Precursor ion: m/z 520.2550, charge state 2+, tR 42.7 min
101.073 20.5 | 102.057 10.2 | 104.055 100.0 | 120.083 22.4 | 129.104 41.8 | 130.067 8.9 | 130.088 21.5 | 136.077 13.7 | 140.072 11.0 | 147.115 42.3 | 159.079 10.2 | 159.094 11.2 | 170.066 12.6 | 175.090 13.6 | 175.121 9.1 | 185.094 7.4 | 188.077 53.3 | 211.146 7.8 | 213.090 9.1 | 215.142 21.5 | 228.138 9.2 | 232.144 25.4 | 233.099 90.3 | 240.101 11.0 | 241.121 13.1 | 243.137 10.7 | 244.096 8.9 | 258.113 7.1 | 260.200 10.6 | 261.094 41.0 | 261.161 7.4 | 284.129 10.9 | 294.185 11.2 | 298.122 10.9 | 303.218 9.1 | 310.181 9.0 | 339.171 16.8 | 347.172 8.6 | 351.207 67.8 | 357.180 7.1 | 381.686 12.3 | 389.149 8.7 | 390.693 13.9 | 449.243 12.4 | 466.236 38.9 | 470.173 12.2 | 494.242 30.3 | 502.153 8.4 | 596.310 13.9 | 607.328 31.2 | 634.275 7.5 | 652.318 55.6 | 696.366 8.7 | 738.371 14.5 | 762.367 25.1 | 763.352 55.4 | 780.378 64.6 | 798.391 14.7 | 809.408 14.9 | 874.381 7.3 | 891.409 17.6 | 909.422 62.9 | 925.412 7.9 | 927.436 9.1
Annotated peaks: 175.12 (y1), 232.14 (y2), 347.17 (y3), 494.24 (y4), 607.33 (y5), 738.37 (y6), 809.41 (y7), 213.09 (b2-H2O), 284.13 (b3-H2O), 102.06 (a1), 104.06 (imm M), 120.08 (imm F)
Proposed peptide: ETAMLFDGR [99%]
PTMs: none | Elemental formula: C44H70N12O15S | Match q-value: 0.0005 | Precursor neutral mass: 1038.495 Da | Order taken from the database: E1-T2

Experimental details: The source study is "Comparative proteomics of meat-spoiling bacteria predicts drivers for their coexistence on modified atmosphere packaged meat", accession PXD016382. Recorded for this sample: material: bacterial cells; medium: meat simulation medium; time: exponential growth phase. The protease used was trypsin. Acquisition details: instrument Q Exactive HF-X, fragmentation HCD.